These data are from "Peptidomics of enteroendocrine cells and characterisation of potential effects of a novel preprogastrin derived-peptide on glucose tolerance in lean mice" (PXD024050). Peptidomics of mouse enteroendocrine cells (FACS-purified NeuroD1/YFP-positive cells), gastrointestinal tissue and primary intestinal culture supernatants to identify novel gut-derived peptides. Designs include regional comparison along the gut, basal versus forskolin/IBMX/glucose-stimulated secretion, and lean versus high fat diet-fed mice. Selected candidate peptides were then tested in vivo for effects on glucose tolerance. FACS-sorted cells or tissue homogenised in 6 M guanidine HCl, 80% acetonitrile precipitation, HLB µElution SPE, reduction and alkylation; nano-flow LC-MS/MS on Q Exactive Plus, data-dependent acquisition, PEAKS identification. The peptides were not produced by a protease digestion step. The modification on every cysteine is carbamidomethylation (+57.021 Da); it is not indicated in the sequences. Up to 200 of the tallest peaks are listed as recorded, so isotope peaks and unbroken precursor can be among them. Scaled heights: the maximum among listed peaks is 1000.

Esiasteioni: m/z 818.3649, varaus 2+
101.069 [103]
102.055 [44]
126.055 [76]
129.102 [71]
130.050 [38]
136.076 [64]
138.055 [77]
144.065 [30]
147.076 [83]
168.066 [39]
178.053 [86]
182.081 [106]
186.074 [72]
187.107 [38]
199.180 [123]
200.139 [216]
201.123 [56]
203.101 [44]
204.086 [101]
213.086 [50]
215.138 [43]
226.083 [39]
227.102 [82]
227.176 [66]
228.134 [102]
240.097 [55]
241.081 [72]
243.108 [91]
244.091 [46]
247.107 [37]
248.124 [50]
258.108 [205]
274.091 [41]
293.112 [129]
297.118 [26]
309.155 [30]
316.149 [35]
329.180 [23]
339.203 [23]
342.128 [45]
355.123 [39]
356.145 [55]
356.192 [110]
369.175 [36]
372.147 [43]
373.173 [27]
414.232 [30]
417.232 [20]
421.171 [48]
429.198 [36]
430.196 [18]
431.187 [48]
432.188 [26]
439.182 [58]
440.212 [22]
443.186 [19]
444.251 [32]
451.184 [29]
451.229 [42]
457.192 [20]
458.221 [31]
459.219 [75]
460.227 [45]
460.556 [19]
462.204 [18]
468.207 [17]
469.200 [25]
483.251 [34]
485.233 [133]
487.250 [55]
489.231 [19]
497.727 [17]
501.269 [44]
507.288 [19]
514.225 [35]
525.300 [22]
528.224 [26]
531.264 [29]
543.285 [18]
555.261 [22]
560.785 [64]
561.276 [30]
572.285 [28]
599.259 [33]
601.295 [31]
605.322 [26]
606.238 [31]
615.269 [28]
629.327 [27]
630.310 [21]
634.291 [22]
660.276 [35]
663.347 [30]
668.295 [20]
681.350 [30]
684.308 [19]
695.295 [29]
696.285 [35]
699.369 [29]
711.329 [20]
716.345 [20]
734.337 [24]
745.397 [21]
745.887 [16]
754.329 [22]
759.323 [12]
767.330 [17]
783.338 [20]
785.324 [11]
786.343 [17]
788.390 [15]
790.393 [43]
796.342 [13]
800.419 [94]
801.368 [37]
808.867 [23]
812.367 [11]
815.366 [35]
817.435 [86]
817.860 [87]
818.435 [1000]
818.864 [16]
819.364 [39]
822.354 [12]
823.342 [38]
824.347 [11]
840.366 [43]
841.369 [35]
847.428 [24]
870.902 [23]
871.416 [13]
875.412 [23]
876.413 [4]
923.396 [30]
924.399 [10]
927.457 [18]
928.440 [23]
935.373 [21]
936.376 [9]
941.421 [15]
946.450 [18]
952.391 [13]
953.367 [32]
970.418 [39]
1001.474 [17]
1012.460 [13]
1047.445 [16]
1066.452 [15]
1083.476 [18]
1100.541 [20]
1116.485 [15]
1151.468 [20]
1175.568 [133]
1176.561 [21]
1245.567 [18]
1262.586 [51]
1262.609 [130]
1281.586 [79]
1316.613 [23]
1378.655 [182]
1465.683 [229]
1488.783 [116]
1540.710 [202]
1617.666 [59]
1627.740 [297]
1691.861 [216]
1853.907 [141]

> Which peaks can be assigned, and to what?
182.08 [y1]; 439.18 [y3]; 695.30 [y6]; 796.34 [y7]; 1151.47 [y10]; 228.13 [b2]; 356.19 [b3]; 485.23 [b4]; 711.33 [b6]; 840.37 [b7]; 941.42 [b8]; 1012.46 [b9]; 1083.48 [b10]; 293.11 [y2-H2O]; 421.17 [y3-H2O]; 468.21 [b4-NH3]; 822.35 [b7-H2O]; 823.34 [b7-NH3]; 923.40 [b8-H2O]; 1066.45 [b10-NH3]; 200.14 [a2]; 101.07 [imm Q]; 102.06 [imm E]; 136.08 [imm Y]; 824.35 [b7-NH3 isotope]; 841.37 [b7 isotope]; 924.40 [b8-H2O isotope]

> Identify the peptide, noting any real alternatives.
#1 NIQEPEETAANQEY (fairly high, 90%)

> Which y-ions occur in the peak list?
y1, y3, y6, y7 and y10.